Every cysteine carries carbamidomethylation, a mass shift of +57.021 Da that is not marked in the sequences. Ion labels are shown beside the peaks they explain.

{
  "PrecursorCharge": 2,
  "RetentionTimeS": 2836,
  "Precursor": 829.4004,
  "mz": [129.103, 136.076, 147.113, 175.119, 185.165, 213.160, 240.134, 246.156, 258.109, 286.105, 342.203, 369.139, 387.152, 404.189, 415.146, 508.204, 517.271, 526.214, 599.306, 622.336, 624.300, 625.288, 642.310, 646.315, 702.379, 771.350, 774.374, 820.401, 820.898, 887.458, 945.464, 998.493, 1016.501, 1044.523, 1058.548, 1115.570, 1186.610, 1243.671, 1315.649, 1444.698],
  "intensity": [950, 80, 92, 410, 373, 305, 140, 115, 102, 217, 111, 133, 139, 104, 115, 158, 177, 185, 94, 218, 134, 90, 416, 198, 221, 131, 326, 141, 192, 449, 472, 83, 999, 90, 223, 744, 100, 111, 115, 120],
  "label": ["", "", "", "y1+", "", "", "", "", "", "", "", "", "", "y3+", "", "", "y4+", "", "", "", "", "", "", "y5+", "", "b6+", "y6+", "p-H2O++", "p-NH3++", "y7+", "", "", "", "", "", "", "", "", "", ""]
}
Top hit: [+27.9949]-LQEKEDLQELNDR (very likely)
Elemental formula: C68H112N20O28 | Theoretical neutral mass: 1656.7955 Da | Precursor neutral mass: 1656.786 Da | Residues whose order the peaks leave open: L1-D6, N11-D12

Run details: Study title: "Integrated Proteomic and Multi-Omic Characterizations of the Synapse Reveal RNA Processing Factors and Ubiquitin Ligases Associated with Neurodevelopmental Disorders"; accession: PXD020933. The study's record names Homo sapiens and Mus musculus. The sample: strain: hiPSC-derived induced neurons; material: induced neurons; time: 3 weeks; extract: postsynaptic density fraction. Cleavage enzyme: trypsin. Mass spectrometer: Q Exactive. Fragmentation method: HCD.